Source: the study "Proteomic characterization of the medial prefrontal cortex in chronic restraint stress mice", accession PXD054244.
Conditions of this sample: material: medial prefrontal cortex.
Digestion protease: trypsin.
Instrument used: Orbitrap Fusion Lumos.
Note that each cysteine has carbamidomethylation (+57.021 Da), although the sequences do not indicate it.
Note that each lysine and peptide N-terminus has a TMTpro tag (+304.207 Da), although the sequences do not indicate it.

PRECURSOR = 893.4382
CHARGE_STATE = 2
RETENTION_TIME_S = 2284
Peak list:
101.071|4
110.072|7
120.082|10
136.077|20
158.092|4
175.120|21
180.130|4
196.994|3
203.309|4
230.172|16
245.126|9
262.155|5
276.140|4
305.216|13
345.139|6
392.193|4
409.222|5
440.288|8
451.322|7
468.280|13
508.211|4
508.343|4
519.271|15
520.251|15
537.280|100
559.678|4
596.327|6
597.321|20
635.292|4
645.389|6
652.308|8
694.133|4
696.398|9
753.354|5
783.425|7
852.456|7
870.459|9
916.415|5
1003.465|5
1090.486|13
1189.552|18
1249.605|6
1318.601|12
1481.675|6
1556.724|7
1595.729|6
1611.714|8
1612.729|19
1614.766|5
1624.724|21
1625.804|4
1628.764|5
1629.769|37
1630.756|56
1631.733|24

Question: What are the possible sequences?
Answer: YEVSSYTDQFSR, 99%

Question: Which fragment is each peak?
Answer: 175.120 = y1+; 262.155 = y2+; 409.222 = y3+; 537.280 = y4+; 652.308 = y5+; 753.354 = y6+; 916.415 = y7+; 1003.465 = y8+; 1090.486 = y9+; 1189.552 = y10+; 1318.601 = y11+; 468.280 = b1+; 597.321 = b2+; 696.398 = b3+; 783.425 = b4+; 870.459 = b5+; 1249.605 = b8+; 158.092 = y1-NH3+; 245.126 = y2-NH3+; 392.193 = y3-NH3+; 519.271 = y4-H2O+; 520.251 = y4-NH3+; 852.456 = b5-H2O+; 440.288 = a1+; 345.139 = TDQ internal; 101.071 = Imm-Q; 120.082 = Imm-F; 136.077 = Imm-Y; 305.216 = whole tag

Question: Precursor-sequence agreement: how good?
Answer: Calculated m/z: 893.4344; error: +4.3 ppm.

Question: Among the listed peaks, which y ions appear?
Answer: y1, y2, y3, y4, y5, y6, y7, y8, y9, y10 and y11.

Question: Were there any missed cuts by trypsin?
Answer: Missed cleavages: none.

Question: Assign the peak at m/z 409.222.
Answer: m/z 409.222 represents y3+, namely the last 3 residues (FSR), charge 1+.